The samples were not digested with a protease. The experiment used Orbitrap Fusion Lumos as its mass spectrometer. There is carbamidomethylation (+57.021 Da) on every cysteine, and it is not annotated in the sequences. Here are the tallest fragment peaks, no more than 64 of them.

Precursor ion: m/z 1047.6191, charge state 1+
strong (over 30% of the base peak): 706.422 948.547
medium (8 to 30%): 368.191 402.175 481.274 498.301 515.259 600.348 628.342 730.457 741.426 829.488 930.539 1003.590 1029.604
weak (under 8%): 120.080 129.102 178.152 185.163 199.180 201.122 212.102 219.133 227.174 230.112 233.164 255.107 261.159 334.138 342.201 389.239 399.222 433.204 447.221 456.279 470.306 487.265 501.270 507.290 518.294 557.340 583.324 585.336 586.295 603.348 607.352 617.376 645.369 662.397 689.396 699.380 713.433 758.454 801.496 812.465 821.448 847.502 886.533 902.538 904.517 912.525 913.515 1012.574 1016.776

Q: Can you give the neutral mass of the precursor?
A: 1046.612 Da, which is the difference m/z − 1.00728 multiplied by 1.

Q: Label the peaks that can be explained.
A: 219.13 y2, 706.42 y6, 821.45 y7, 227.17 b2, 342.20 b3, 498.30 b4, 645.37 b5, 758.45 b6, 829.49 b7, 930.54 b8, 201.12 y2-H2O, 689.40 y6-NH3, 481.27 b4-NH3, 628.34 b5-NH3, 741.43 b6-NH3, 812.47 b7-NH3, 912.53 b8-H2O, 913.52 b8-NH3, 199.18 a2, 470.31 a4, 617.38 a5, 730.46 a6, 801.50 a7, 902.54 a8, 1029.60 prec-H2O, 120.08 imm. F

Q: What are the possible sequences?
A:
* LLDRFLATV [99%]

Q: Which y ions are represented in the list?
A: y2, y6 and y7.

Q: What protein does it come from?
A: Cyclin-I (CCNI, Q14094, Homo sapiens), residues 72 to 80.